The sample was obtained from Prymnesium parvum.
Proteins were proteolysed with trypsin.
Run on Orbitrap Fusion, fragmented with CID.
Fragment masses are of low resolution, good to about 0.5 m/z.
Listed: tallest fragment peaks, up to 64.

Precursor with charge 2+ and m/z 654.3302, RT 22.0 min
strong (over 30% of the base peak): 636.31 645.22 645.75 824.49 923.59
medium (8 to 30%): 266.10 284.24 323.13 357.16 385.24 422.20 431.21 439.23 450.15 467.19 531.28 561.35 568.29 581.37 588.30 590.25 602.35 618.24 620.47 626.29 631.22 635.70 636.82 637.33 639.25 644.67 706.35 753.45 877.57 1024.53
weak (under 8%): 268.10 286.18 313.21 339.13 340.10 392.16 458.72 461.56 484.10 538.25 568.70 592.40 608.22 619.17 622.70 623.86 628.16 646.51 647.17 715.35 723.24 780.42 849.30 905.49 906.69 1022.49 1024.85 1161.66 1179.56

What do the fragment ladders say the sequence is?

Neutral mass 1306.646 Da (precursor m/z 654.3302, 2+).

y series, read from the C-terminus, beginning at water plus a proton (19.018):
y2 284.24: +265.22 = a gap, perhaps H + K/Q
y3 431.21: +146.97 = F
y4 568.29: +137.08 = H
y5 639.25: +70.96 = A
y6 753.45: +114.20 = N
y7 824.49: +71.04 = A
y8 923.59: +99.10 = V
y9 1022.49: +98.90 = V
Subtract the last y ion from the whole peptide (MH+): 285.16 = a gap, perhaps E + R, or V + W

Take a proton (1.007) as the start and read the b series from the N-terminus:
b ion 286.18: +285.17 = a gap, perhaps E + R, or V + W
b ion 385.24: +99.06 = V
b ion 877.57: +492.33 = an open gap
b ion 1024.53: +146.96 = F
b ion 1161.66: +137.13 = H
Gap from the last b ion to MH+ - H2O: 127.98 = K/Q

That gives (285.17 Da)VVANAHFH(K/Q); these steps do not settle the rest.

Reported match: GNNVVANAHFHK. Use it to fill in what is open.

GNN weighs 285.107, for the gap of 285.17.
Whole peptide: calculated 1306.653 Da, measured 1306.646.

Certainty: near certain
Fragment annotation:
268.10	b3-H2O
284.24	y2
286.18	b3
357.16	a4
385.24	b4
431.21	y3
439.23	b9^2+
467.19	b5-NH3
538.25	b6-NH3
568.29	y4
581.37	b11^2+
639.25	y5
645.22	prec-H2O^2+
753.45	y6
824.49	y7
877.57	b9
905.49	y8-H2O
923.59	y8
1022.49	y9
1024.53	b10
1161.66	b11